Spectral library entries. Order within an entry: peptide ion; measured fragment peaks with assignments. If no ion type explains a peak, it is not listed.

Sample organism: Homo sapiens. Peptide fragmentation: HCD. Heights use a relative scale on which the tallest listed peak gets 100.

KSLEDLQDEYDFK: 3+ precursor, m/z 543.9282
```
- [944.403]=6 <y7>
- [927.378]=24 <y7-NH3>
- [926.391]=4 <y7-H2O>
- [816.343]=57 <y6>
- [814.433]=3 <b7>
- [798.327]=4 <y6-H2O>
- [701.317]=17 <y5>
- [686.375]=31 <b6>
- [683.306]=8 <y5-H2O>
- [668.363]=7 <b6-H2O>
- [658.380]=5 <a6>
- [573.289]=100 <b5>
- [572.274]=29 <y4>
- [555.279]=16 <b5-H2O>
- [523.170]=9 <int(DEYD)>
- [471.246]=3 <int(LEDL)>
- [463.700]=5 <y7-H2O++>
- [458.262]=12 <b4>
- [445.194]=5 <int(SLED)>
- [440.252]=5 <b4-H2O>
- [409.210]=20 <y3>
- [408.142]=5 <int(DEY)>
- [390.131]=5 <int(DEY-H2O)>
- [358.162]=6 <int(LED)>
- [329.219]=6 <b3>
- [311.209]=3 <b3-H2O>
- [294.182]=59 <y2>
- [279.098]=5 <int(YD)>
- [276.172]=7 <y2-H2O>
- [245.077]=17 <int(ED)>
- [244.094]=5 <int(QD)>
- [242.151]=3 <int(LQ)>
- [229.119]=2 <int(DL)>
- [227.067]=7 <int(ED-H2O)>
- [217.083]=8 <int(ED-CO)>
- [216.135]=3 <b2>
- [201.124]=10 <int(SL)>
- [199.109]=3 <b2-NH3>
- [173.129]=5 <int(SL-CO)>
- [147.113]=15 <y1>
- [136.076]=13 <Y immonium>
- [130.087]=7 <y1-NH3>
- [129.103]=21 <y1-H2O>
- [120.081]=9 <F immonium>
```
Estimated probability: 0.99

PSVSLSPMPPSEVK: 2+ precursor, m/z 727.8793
```
- [1357.690]=6 <y13>
- [1270.691]=8 <y12>
- [1171.600]=37 <y11>
- [1084.573]=15 <y10>
- [971.485]=61 <y9>
- [953.481]=2 <y9-H2O>
- [884.450]=76 <y8>
- [799.402]=3 <b8>
- [787.402]=3 <y7>
- [781.397]=2 <b8-H2O>
- [719.372]=3 <prec-NH3++>
- [718.878]=2 <prec-H2O++>
- [656.359]=100 <y6>
- [638.355]=4 <y6-H2O>
- [571.310]=6 <b6>
- [559.310]=7 <y5>
- [553.300]=9 <b6-H2O>
- [543.314]=3 <a6>
- [510.254]=8 <int(PPSEV)>
- [484.275]=4 <b5>
- [466.266]=11 <b5-H2O>
- [462.253]=2 <y4>
- [456.282]=9 <a5>
- [411.186]=7 <int(PPSE)>
- [387.222]=2 <int(SVSL)>
- [371.190]=16 <b4>
- [353.180]=17 <b4-H2O>
- [343.195]=2 <a4>
- [284.160]=10 <b3>
- [274.139]=2 <int(SVS)>
- [266.149]=21 <b3-H2O>
- [256.166]=2 <a3>
- [246.182]=3 <y2>
- [201.123]=2 <int(SL)>
- [187.108]=2 <int(SV)>
- [185.092]=24 <b2>
- [173.127]=2 <int(SL-CO)>
- [167.081]=19 <b2-H2O>
- [157.098]=10 <a2>
- [147.113]=4 <y1>
- [130.087]=2 <y1-NH3>
- [129.103]=2 <y1-H2O>
```
Estimated probability: 0.99